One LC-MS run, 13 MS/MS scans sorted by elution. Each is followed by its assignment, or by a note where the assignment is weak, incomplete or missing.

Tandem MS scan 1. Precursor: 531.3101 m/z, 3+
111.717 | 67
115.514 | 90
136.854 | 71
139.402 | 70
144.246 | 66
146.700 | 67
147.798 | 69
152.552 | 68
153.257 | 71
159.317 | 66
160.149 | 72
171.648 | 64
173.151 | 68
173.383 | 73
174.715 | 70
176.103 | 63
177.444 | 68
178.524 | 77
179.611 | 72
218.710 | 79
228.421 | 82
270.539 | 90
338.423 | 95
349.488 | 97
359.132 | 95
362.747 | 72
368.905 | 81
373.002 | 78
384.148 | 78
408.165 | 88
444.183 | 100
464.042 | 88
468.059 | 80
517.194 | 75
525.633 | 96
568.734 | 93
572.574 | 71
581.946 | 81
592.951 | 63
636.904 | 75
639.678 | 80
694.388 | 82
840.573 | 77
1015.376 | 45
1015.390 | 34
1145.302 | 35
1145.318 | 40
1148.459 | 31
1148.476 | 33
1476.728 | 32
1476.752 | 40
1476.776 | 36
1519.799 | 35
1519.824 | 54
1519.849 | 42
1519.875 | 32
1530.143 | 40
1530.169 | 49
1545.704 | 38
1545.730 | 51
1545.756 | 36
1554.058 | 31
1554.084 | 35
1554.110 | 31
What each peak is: no ion series assigned
Peptide candidates: no peptide assigned

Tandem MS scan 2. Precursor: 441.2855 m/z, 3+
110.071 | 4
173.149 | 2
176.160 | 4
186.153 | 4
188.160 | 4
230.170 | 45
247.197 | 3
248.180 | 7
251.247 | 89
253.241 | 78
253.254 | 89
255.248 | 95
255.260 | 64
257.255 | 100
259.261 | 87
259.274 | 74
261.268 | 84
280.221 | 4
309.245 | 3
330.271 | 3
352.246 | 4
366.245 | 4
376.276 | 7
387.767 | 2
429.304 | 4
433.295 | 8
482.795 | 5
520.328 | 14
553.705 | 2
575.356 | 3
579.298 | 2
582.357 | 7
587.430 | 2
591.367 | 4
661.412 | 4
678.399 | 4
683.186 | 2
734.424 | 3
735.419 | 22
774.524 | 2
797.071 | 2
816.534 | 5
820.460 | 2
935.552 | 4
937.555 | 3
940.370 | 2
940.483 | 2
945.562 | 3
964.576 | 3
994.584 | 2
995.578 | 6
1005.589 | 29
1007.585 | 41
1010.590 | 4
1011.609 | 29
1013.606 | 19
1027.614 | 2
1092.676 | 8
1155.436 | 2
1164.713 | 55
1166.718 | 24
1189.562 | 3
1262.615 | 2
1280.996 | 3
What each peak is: cleaved tag at 230.170, b3^2 at 366.245, y1 at 376.276, y2 at 433.295, y3 at 520.328, b1 at 587.430, y4 at 591.367, y5 at 678.399, y6 at 735.419
Peptide candidates:
* (tmt)-K(tmt)GSASGK(tmt) (0.90)
Chemical formula: C49[13C]12H107N12[15N]3O16
Precursor error: +1.0 ppm
Explained intensity: 9%

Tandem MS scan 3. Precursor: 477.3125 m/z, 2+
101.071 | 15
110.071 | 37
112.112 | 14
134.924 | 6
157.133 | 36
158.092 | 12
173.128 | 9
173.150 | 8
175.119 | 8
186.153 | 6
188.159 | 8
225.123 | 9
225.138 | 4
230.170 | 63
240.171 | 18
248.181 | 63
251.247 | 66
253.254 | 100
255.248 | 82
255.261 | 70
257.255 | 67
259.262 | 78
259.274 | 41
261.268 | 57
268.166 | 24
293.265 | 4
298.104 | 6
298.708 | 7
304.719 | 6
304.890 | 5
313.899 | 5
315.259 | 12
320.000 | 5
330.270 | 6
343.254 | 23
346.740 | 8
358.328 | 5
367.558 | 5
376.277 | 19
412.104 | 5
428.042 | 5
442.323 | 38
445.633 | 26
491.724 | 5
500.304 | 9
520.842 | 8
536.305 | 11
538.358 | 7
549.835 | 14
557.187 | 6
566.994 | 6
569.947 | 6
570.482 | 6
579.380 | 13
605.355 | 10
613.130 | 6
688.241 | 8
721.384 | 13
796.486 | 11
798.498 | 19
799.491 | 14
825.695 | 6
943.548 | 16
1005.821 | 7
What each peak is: no ion series assigned
Peptide candidates: unidentified

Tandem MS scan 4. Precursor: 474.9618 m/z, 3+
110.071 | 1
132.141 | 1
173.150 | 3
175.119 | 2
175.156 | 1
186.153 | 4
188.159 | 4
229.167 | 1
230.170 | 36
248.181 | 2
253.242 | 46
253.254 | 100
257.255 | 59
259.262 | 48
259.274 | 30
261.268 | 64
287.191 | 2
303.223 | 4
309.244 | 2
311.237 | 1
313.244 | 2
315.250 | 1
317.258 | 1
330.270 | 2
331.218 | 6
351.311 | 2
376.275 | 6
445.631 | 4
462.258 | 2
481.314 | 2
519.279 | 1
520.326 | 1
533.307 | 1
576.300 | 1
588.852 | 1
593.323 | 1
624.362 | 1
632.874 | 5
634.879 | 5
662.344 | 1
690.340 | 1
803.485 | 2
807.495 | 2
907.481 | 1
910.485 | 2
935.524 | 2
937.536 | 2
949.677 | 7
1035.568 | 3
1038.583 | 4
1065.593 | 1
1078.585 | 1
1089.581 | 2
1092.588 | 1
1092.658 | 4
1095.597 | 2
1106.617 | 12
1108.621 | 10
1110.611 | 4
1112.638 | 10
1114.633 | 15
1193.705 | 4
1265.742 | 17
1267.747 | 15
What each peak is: cleaved tag at 230.170, a1 at 303.223, b1 at 331.218, y1 at 376.275, b2 at 462.258, y5^2 at 481.314, b3 at 519.279, b4 at 576.300, a5 at 662.344, b5 at 690.340, y6 at 1092.658
Peptide candidates:
* (tmt)-TMGGNK(tmt)K(tmt) (0.85)
* something else (0.15)
Chemical formula: C53[13C]12H114N13[15N]3O16S
Precursor error: +0.2 ppm
Explained intensity: 11%

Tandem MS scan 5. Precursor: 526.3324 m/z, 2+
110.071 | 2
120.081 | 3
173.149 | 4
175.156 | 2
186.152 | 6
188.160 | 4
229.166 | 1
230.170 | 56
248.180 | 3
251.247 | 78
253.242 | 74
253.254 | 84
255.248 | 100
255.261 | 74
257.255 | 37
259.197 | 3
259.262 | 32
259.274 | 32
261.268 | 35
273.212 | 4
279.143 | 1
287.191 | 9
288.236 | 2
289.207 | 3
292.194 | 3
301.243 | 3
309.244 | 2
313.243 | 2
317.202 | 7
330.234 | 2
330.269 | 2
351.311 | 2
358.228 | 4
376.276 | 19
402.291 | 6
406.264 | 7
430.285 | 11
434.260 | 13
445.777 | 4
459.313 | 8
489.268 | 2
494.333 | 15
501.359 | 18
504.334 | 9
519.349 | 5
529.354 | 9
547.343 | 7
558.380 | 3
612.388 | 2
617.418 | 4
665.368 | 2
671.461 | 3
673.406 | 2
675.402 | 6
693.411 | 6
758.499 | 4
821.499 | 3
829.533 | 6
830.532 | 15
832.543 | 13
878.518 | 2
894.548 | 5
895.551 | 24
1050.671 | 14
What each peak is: no ion series assigned
Peptide candidates: not identified

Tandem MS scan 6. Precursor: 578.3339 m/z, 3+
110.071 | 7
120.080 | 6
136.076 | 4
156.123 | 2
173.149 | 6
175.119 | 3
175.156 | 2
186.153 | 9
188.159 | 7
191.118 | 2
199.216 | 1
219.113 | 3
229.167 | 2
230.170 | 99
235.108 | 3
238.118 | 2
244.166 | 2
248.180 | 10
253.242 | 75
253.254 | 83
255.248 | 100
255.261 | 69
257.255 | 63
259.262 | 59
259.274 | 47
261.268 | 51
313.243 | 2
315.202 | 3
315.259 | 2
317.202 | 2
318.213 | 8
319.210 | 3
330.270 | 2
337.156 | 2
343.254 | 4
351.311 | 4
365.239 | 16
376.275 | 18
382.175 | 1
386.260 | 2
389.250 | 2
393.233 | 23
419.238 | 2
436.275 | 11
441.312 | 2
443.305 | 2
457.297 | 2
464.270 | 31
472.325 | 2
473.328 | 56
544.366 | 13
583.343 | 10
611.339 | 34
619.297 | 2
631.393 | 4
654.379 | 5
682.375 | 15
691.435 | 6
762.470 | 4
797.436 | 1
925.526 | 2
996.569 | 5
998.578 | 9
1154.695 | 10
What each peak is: no ion series assigned
Peptide candidates: no peptide assigned

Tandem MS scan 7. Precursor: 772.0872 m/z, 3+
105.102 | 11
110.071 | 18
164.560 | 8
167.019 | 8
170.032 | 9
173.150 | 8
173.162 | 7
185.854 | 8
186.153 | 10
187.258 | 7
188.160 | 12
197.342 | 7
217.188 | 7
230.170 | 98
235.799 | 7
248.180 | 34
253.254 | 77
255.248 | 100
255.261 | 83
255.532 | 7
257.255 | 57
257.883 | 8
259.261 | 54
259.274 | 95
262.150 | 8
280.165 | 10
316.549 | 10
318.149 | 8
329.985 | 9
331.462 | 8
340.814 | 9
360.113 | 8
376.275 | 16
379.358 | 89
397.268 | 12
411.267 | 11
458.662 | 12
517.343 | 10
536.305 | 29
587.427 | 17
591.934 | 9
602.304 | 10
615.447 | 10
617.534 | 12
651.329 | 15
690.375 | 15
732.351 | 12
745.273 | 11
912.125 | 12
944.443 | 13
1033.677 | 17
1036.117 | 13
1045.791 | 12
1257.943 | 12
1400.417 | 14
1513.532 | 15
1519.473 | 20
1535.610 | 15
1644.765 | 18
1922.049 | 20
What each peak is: cleaved tag at 230.170, y1 at 376.275, b3^2 at 411.267, b5^2 at 517.343, y2 at 536.305, b1 at 587.427, y3 at 651.329, b5 at 1033.677
Peptide candidates:
* (tmt)-K(tmt)FSVLVC(cam)QNEDC(cam)K(tmt) (0.80)
* something else (0.20)

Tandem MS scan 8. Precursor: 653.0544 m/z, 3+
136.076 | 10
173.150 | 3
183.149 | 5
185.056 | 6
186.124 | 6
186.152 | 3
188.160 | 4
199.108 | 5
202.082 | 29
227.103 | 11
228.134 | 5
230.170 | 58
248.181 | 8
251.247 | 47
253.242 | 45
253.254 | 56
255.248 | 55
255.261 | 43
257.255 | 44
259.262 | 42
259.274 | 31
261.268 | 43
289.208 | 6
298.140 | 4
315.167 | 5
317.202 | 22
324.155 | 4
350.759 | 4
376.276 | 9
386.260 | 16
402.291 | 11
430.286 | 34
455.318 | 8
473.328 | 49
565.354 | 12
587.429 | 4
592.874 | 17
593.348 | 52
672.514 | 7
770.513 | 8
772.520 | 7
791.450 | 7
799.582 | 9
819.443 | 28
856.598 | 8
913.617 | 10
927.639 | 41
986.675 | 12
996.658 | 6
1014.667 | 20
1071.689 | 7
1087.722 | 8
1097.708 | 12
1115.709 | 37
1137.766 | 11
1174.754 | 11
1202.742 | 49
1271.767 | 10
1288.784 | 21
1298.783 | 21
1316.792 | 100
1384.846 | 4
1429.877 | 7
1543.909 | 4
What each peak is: no ion series assigned
Peptide candidates: unknown

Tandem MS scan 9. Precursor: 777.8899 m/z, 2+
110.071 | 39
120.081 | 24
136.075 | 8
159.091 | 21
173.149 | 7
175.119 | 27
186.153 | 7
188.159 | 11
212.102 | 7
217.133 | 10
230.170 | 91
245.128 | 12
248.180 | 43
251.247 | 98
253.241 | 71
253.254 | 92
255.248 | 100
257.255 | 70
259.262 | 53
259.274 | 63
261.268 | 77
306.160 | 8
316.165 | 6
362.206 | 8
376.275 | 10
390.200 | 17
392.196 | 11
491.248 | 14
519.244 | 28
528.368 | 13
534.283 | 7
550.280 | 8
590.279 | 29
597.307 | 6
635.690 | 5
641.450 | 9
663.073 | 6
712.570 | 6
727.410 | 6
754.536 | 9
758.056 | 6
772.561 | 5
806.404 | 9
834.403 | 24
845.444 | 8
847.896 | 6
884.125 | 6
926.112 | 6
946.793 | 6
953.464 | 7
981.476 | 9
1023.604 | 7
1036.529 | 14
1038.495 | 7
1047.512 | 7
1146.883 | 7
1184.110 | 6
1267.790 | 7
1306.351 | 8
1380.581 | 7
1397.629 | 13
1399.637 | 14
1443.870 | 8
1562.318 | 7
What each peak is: Imm-F at 120.081, Imm-W at 159.091, y1 at 175.119, cleaved tag at 230.170, a1 at 362.206, b1 at 390.200, a2 at 491.248, b2 at 519.244, b3 at 590.279, a5 at 806.404, b5 at 834.403, b6 at 981.476, y8 at 1036.529
Peptide candidates:
* (tmt)-C(cam)EAPFFWNVR (0.75)
* something else (0.25)

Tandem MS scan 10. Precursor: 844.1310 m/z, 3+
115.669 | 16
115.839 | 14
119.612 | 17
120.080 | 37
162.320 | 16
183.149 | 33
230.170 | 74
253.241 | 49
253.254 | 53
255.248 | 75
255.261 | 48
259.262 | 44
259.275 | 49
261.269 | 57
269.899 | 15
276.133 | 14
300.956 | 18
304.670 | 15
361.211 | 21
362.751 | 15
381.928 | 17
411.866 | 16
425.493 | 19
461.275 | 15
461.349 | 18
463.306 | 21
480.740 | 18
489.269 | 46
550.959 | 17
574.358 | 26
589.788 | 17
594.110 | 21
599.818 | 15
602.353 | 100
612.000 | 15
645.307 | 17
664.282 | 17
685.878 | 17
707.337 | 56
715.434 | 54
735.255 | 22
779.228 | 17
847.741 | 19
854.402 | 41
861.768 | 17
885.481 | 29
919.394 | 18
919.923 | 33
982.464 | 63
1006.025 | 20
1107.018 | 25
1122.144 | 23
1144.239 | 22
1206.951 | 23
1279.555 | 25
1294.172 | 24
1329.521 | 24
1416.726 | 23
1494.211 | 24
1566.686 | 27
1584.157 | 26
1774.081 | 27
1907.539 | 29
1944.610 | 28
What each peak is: Imm-F at 120.080, cleaved tag at 230.170, y2 at 463.306, b5 at 707.337, b6 at 854.402, y6 at 885.481, b7 at 982.464
Peptide candidates:
* (tmt)-TSSSDFQPLVIIQFSTSSK(tmt) (0.50)
* something else (0.50)

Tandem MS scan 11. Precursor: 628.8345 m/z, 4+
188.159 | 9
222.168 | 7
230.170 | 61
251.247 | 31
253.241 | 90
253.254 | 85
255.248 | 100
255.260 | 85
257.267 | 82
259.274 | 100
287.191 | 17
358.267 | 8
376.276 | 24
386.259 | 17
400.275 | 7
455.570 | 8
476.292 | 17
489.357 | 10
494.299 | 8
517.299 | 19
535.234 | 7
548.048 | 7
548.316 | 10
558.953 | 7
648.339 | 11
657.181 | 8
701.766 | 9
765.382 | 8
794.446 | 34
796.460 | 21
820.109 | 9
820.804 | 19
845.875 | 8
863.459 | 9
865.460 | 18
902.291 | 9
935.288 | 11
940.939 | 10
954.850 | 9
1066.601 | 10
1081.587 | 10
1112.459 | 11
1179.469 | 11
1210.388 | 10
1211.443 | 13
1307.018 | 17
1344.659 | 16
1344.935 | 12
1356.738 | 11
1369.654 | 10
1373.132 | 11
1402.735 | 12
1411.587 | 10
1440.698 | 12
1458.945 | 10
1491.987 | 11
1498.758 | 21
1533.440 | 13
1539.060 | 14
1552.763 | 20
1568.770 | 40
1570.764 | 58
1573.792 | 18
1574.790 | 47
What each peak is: no ion series assigned
Peptide candidates: no confident match

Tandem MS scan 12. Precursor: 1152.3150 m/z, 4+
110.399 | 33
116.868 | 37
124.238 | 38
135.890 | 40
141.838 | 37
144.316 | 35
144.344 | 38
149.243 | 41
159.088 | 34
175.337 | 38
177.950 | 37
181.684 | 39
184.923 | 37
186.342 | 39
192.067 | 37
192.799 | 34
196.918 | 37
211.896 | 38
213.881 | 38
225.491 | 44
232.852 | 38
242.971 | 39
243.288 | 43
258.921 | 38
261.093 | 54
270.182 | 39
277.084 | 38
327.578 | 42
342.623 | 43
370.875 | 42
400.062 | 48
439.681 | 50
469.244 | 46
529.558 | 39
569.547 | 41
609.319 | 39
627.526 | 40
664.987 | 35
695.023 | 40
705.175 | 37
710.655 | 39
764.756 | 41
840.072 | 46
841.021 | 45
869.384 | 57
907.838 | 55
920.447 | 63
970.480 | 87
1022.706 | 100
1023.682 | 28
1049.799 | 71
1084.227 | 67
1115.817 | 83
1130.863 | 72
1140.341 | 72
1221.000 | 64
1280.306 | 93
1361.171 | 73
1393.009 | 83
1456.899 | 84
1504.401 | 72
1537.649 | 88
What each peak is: no ion series assigned
Peptide candidates: unassigned

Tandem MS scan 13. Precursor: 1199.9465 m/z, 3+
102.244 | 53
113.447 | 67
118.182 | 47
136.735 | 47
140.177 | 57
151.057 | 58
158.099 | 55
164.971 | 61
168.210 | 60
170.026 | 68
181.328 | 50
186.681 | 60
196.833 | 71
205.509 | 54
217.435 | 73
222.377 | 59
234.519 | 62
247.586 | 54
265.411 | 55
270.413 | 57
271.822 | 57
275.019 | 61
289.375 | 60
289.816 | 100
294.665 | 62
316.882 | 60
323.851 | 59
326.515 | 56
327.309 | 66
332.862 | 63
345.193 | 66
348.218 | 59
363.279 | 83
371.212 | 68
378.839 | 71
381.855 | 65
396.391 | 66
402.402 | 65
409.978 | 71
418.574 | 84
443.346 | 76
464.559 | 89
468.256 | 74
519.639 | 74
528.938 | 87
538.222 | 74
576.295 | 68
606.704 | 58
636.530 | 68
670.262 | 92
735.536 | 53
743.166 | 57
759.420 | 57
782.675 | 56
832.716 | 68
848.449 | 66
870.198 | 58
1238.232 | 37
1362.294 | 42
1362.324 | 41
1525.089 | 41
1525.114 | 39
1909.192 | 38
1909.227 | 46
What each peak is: b1 at 345.193, b11^2 at 848.449
Peptide candidates:
* (tmt)-DM(ox)AEFSK(tmt)LADLPC(cam)LEELVFTGNPLEER (0.40)
* (tmt)-DTNEYGLAVFFSSDGLVK(tmt)AREEESVYGR picked at isotope +1 (0.15)
* something else (0.45)

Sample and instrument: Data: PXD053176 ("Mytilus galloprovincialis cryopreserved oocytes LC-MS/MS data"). Origin (species): Mytilus galloprovincialis. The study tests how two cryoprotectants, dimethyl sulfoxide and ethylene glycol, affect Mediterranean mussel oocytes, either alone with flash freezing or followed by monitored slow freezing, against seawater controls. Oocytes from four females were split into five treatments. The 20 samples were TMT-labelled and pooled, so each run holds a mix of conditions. Recorded for this sample: material: oocytes; multiplexed conditions: seawater control, DMSO 1.5 M, ethylene glycol 1.5 M, each cryoprotectant with flash freezing or monitored slow freezing; fraction: 7. The proteins were cleaved with trypsin. Measurements were performed with LTQ Orbitrap Elite as the instrument.